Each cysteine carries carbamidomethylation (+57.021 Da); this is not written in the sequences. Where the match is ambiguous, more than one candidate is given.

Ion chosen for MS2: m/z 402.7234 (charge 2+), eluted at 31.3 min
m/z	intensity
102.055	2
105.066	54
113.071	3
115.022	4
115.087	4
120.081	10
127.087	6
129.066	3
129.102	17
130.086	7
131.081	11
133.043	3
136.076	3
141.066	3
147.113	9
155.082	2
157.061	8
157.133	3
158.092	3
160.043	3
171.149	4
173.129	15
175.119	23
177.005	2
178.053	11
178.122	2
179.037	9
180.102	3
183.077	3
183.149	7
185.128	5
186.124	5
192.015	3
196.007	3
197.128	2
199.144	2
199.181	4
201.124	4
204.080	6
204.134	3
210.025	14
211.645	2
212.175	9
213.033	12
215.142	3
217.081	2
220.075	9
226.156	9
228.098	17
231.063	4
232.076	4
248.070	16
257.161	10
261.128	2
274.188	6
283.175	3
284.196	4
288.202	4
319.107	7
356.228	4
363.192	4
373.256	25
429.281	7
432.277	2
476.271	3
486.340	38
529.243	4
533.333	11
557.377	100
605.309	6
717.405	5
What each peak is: y1 +R at 175.12, y2 +V at 274.19, y3 +V at 373.26, y4 +I at 486.34, y5 +A at 557.38, y6 +C at 717.41, b2 +SC at 248.07, b3 +A at 319.11, y1-NH3 at 158.09, y2-NH3 at 257.16, y3-NH3 at 356.23, a2 at 220.08, internal-AIV at 284.20, Imm-C(cam) at 133.04
Candidates, best first:
  SCAIVVR | 0.99
Modified residues: only the fixed ones | Elemental formula: C33H61N11O10S | Calculated mass: 803.4324 Da | Error: -0.1 ppm | Share of listed intensity explained: 41% | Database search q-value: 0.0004 | Observed mass: 803.432 Da

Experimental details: Proteins were proteolysed with trypsin. MS/MS on Q Exactive, fragmentation by HCD.